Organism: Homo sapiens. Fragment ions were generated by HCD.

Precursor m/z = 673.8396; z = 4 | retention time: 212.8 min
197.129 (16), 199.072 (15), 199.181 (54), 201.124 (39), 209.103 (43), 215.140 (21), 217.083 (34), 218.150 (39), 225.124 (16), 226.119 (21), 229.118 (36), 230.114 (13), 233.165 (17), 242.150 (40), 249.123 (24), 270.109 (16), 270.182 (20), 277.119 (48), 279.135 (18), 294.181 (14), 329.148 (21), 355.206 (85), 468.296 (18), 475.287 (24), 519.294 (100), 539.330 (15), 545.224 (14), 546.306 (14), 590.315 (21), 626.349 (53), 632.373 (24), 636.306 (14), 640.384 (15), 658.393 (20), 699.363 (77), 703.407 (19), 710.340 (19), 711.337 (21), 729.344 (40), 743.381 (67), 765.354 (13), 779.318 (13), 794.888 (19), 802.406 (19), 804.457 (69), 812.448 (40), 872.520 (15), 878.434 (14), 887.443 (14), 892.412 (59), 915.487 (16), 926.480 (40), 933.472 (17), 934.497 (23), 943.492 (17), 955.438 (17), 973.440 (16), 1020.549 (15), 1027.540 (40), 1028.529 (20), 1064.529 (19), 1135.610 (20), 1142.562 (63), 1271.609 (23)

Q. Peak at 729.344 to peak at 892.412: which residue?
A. Gap of 163.068 observed, consistent with residue mass 163.063 for tyrosine (Y).

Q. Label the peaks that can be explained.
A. 201.12 = y2-17, 218.15 = y2, 225.12 = b2-17, 242.15 = b2, 270.18 = internal-LVG, 329.15 = internal-QEA, 355.21 = y3, 468.30 = y4, 539.33 = y5, 636.31 = y11^2+, 699.36 = y6, 711.34 = b7-18, 729.34 = b7, 794.89 = y14^2+, 812.45 = y7, 892.41 = b8, 926.48 = y8, 1027.54 = y9, 1142.56 = y10, 1271.61 = y11

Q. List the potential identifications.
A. LQEASEAYLVGLFEDTNLC(+57.02)AIHAK (99%)

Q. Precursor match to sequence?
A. The computed m/z is 673.8376; the error is therefore +2.9 ppm.